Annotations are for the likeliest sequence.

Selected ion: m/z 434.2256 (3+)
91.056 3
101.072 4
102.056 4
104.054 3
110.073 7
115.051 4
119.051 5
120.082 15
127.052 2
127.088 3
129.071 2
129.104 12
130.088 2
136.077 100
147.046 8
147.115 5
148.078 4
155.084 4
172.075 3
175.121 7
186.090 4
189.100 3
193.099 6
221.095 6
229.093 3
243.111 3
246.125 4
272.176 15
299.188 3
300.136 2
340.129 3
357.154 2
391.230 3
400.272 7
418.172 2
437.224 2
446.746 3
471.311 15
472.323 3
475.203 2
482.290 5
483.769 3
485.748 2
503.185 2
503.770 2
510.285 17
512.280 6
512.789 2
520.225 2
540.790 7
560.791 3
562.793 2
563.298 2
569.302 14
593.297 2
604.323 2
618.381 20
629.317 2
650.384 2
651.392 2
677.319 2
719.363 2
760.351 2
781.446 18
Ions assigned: 175.121 is y1 +R; 272.176 is y2 +P; 400.272 is y3 +K; 471.311 is y4 +A; 618.381 is y5 +F; 781.446 is y6 +Y; 391.230 is y6(2+); 483.769 is y8(2+) +GQ; 512.280 is y9(2+) +G; 540.790 is y10(2+) +G; 569.302 is y11(2+) +G; 221.095 is b2 +YG; 520.225 is b6; 446.746 is y7-NH3(2+); 503.770 is y9-NH3(2+); 560.791 is y11-NH3(2+); 193.099 is a2; 115.051 is int GG; 172.075 is int GGG; 186.090 is int GQ; 243.111 is int GGQ; 300.136 is int GGGQ; 101.072 is immonium Q; 120.082 is immonium F; 136.077 is immonium Y
Ranked matches:
  YGGGGQYFAKPR (99%)
Modified residues: none
Chemical formula: C60H85N17O16
Calculated mass: 1299.6360 Da
Precursor mass error: +14.5 ppm
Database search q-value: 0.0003
Protein: Heterogeneous nuclear ribonucleoprotein A1 (HNRNPA1, P09651)
Position in protein: 341-352
Organism: Homo sapiens
Termini: one end was not made by the enzyme
Stretches of unproven order: G5-Q6

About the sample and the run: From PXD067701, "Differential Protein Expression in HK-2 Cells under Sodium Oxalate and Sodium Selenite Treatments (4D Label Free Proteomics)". Sample organism: Homo sapiens. Experimental condition: strain: HK-2; material: cells; treatment: sodium oxalate. Digestion was done with trypsin. Instrument used: Q Exactive. Fragmentation used: HCD.